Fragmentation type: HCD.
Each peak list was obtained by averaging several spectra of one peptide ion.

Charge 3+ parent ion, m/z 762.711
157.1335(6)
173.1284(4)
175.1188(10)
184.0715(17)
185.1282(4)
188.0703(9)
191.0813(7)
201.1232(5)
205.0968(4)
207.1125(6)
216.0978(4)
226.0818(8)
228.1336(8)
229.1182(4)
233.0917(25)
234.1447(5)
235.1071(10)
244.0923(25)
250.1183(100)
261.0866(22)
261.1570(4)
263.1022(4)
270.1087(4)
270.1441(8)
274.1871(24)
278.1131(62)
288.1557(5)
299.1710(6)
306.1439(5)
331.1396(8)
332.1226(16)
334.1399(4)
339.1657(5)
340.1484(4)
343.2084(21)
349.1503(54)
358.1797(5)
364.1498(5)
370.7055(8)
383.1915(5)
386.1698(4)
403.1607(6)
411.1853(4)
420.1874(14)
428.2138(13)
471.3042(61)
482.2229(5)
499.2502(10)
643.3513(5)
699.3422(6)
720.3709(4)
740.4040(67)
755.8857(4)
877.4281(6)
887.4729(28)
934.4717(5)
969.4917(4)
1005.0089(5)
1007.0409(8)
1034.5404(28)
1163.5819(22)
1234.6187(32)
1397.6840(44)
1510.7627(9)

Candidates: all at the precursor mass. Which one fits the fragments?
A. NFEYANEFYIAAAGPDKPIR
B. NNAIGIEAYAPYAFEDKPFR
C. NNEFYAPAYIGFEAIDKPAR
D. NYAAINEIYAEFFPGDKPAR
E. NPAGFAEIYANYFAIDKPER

NYAAINEIYAEFFPGDKPAR, listed as D. The matched b and y ions number 1 for A, 2 for B, 3 for C, 20 for D and 2 for E.

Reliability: very high
Annotation:
250.1183: a2
740.4040: y7
278.1131: b2
471.3042: y4
349.1503: b3
1397.6840: y12
1234.6187: y11
1034.5404: y9
887.4729: y8
244.0923: internal-NE
1163.5819: y10
261.0866: b2-NH3
343.2084: y3
332.1226: b3-NH3
420.1874: b4
428.2138: internal-AINE
235.1071: internal-YA
175.1188: y1
1510.7627: y13
370.7055: y7++
228.1336: internal-IN
331.1396: b3-H2O
226.0818: internal-NE-H2O
157.1335: internal-AI-CO
877.4281: y15++
403.1607: b4-NH3
699.3422: y12++
299.1710: internal-AIN
207.1125: internal-YA-CO
643.3513: y6
1005.0089: y18++
364.1498: internal-YAE
306.1439: internal-YAA
755.8857: y13++
270.1087: internal-PGD
185.1282: internal-AI
969.4917: y17++
216.0978: internal-NE-CO